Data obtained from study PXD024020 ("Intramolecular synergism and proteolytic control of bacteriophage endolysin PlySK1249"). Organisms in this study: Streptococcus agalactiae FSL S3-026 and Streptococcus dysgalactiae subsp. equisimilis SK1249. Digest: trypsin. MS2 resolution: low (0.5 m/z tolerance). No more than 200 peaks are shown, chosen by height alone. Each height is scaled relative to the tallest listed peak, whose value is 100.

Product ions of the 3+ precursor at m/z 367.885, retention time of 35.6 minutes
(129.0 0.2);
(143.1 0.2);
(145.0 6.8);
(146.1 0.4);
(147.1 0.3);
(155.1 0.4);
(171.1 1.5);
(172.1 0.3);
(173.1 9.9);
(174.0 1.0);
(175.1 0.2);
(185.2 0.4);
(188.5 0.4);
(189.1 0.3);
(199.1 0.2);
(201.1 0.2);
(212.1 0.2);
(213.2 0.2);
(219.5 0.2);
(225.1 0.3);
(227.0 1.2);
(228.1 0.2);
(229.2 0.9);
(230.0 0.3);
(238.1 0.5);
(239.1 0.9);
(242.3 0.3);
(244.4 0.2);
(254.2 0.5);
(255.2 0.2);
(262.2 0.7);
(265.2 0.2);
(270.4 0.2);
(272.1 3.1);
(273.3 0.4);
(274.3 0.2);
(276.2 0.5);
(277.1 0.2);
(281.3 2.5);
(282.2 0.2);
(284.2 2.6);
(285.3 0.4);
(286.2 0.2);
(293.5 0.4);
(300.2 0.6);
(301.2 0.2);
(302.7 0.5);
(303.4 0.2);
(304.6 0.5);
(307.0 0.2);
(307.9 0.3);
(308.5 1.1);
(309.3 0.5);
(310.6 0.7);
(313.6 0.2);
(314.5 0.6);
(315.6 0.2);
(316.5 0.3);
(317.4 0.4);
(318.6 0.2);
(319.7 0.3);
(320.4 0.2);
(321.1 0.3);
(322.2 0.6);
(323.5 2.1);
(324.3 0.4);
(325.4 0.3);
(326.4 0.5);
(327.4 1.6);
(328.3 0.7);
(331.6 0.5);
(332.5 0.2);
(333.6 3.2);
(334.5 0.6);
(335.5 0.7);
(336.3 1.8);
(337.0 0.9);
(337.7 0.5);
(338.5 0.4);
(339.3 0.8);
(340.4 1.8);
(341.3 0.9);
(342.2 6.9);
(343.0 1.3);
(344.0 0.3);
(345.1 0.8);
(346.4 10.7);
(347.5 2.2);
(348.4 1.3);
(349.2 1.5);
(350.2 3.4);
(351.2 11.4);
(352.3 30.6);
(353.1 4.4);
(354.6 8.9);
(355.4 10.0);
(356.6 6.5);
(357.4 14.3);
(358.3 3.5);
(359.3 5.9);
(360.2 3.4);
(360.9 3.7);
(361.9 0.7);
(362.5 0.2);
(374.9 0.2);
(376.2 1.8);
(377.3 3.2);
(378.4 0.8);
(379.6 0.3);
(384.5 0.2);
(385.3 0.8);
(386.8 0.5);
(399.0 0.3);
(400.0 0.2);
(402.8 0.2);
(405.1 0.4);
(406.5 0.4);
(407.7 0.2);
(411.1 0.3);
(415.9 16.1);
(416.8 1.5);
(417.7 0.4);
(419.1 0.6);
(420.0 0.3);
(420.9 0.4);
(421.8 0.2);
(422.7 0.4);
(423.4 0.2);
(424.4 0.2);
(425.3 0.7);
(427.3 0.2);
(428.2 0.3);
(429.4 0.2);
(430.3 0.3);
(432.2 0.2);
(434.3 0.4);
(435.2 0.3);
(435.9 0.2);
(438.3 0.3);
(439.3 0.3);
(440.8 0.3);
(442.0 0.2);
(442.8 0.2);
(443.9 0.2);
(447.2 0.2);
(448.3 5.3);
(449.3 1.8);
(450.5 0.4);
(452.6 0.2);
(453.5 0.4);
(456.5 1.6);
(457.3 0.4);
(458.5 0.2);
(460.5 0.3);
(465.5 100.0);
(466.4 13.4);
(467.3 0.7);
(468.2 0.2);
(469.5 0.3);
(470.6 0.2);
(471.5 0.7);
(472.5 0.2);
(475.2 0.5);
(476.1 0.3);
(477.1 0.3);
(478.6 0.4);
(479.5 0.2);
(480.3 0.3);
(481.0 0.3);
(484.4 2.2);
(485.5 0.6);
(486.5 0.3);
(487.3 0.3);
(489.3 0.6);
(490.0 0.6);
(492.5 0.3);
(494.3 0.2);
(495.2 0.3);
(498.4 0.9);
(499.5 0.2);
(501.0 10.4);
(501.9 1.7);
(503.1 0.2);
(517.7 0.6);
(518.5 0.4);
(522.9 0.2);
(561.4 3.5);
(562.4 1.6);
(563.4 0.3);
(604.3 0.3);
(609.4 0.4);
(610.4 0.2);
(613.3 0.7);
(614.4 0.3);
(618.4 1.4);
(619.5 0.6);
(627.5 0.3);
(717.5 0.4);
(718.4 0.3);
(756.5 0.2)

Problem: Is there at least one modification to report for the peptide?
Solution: The answer is no.

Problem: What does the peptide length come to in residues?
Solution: 10 residues.

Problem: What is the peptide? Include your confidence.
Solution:
  TAVLIEEAKK | high, 85%

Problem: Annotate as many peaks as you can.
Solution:
m/z 145.0: a2
m/z 173.1: b2
m/z 272.1: b3
m/z 346.4: y3
m/z 350.2: y6-H2O(2+)
m/z 357.4: a4
m/z 359.3: y6(2+)
m/z 415.9: y7(2+)
m/z 465.5: y8(2+)
m/z 501.0: y9(2+)

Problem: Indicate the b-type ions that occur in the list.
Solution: b2 and b3.